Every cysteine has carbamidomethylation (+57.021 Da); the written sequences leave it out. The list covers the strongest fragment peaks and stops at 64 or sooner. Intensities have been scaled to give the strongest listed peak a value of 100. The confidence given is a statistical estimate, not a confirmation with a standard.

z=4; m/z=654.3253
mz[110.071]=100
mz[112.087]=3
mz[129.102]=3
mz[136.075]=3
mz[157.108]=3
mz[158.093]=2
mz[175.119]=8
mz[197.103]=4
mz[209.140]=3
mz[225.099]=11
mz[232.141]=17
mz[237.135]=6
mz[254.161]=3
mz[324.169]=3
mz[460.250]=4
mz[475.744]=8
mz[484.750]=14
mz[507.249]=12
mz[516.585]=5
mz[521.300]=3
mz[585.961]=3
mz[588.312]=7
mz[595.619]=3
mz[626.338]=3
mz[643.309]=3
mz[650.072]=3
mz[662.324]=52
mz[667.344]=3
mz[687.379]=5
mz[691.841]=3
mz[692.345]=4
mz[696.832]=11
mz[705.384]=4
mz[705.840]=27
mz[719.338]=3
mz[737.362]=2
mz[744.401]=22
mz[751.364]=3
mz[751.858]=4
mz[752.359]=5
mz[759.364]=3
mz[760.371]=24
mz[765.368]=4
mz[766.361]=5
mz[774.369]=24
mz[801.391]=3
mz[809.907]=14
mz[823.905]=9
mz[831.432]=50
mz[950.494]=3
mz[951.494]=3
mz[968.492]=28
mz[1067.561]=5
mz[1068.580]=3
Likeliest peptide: RPRQPSPSQSSDSHVHSGVQVEGR (99%)
Elemental formula: C106H172N40O38 | Calculated monoisotopic mass: 2613.2756 Da | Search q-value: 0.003 | From protein: Truncated profilaggrin/filaggrin flaky tail mutant form (Flg, C1KG51) | Observed mass: 2613.272 Da | Cleavage: one end was not made by the enzyme | Stretches of unproven order: R1-P2, R3-D12, V21-E22
Ion assignments:
| m/z | ion |
|---|---|
| 110.071 | immonium H |
| 112.087 | immonium R-NH3 |
| 157.108 | y1-H2O |
| 158.093 | y1-NH3 |
| 175.119 | y1 |
| 197.103 | SH-CO internal |
| 225.099 | SH internal |
| 232.141 | y2 |
| 237.135 | b2-NH3 |
| 254.161 | b2 |
| 324.169 | SHV internal |
| 460.250 | y4 |
| 475.744 | y9-H2O++ |
| 484.750 | y9++ |
| 516.585 | b14+++ |
| 521.300 | b4-NH3 |
| 588.312 | y5 |
| 643.309 | b18+++ |
| 650.072 | parent-NH3++++ |
| 662.324 | b12++ |
| 687.379 | y6 |
| 696.832 | b13-H2O++ |
| 705.384 | b6-NH3 |
| 705.840 | b13++ |
| 744.401 | y7 |
| 765.368 | b14-H2O++ |
| 774.369 | b14++ |
| 823.905 | b15++ |
| 831.432 | y8 |
| 968.492 | y9 |
| 1067.561 | y10 |

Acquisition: The sample is from Mus musculus. The sample: material: stomach. Enzymatic digestion was performed using trypsin. Note that the instrument was LTQ Orbitrap Velos.